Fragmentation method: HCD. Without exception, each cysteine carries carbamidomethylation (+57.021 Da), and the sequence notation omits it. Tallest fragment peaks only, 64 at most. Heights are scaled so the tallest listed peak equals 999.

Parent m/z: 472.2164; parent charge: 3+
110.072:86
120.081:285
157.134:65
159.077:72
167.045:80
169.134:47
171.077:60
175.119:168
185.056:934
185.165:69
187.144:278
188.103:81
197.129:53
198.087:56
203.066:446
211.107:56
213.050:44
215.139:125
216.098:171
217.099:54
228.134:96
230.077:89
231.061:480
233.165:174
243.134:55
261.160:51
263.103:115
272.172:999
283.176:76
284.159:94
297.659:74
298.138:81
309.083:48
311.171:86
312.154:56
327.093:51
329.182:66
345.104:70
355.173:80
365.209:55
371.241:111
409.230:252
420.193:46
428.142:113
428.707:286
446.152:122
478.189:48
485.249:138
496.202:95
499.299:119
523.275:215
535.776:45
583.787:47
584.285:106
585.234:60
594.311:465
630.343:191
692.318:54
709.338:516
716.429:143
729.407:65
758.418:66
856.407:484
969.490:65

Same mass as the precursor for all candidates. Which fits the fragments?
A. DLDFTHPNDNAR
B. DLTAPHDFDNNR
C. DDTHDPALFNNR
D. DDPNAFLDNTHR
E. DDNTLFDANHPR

Option: E; peptide: DDNTLFDANHPR.

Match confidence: secure
Peak assignments: 110.072 = imm(H), 120.081 = imm(F), 175.119 = y1, 187.144 = int(TL-CO), 188.103 = int(NT-CO), 197.129 = int(TL-H2O), 198.087 = int(NT-H2O), 203.066 = a2, 213.050 = b2-H2O, 215.139 = int(TL), 216.098 = int(NT), 230.077 = int(DN), 231.061 = b2, 233.165 = int(LF-CO), 261.160 = int(LF), 263.103 = int(FD), 272.172 = y2, 297.659 = y5++, 311.171 = int(NTL-H2O), 327.093 = b3-H2O, 329.182 = int(NTL), 345.104 = b3, 355.173 = y6++, 409.230 = y3, 420.193 = y7-NH3++, 428.142 = b4-H2O, 428.707 = y7++, 446.152 = b4, 485.249 = y8++, 523.275 = y4, 535.776 = y9++, 583.787 = y10-H2O++, 584.285 = y10-NH3++, 594.311 = y5, 692.318 = y6-NH3, 709.338 = y6, 856.407 = y7, 969.490 = y8